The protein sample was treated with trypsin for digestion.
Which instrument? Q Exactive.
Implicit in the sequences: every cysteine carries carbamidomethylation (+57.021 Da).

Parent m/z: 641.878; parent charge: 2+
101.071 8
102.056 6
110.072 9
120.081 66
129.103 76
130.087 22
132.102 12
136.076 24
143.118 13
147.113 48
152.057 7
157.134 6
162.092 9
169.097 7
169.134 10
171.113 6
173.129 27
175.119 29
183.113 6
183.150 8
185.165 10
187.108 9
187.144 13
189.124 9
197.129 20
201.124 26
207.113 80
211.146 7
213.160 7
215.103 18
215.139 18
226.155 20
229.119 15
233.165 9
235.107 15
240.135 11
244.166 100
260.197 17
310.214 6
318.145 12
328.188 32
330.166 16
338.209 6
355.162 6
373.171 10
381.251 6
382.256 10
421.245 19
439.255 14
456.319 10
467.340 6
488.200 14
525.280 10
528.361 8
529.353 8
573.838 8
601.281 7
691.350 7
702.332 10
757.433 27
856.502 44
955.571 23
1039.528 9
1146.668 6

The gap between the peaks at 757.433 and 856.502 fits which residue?
The interval measures 99.069 and matches valine (V), residue mass 99.068.

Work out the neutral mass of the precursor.
Subtract 1.00728 from the m/z and multiply the result by 2: 1281.741 Da.

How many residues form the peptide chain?
12 residues in total.

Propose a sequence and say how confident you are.
VDIVVNNAGILR (confident, 99%)

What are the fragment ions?
175.119  y1
757.433  y7
856.502  y8
955.571  y9
215.103  b2
328.188  b3
187.108  a2

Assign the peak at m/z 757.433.
The identity of the m/z 757.433 peak is y7: the last 7 residues (NNAGILR), charge 1+.